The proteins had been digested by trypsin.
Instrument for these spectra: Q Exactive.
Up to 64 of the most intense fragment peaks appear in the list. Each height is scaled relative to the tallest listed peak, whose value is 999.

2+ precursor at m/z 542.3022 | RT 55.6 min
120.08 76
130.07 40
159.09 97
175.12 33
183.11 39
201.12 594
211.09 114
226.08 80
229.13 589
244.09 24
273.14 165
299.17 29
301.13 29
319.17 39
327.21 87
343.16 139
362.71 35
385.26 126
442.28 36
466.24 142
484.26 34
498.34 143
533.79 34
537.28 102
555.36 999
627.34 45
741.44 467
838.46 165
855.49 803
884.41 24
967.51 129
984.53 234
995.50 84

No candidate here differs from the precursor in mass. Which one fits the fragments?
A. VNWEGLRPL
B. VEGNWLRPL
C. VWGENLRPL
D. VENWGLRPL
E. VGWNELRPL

Candidate D.

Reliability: secure, 99%
Fragment ions: 159.09 is immonium W, 201.12 is a2, 226.08 is EN-H2O internal, 244.09 is EN internal, 273.14 is NW-CO internal, 301.13 is NW internal, 327.21 is GLR internal, 343.16 is b3, 362.71 is y6-NH3^2, 385.26 is y3, 498.34 is y4, 533.79 is p-NH3^2, 555.36 is y5, 741.44 is y6, 838.46 is y7-NH3, 855.49 is y7, 984.53 is y8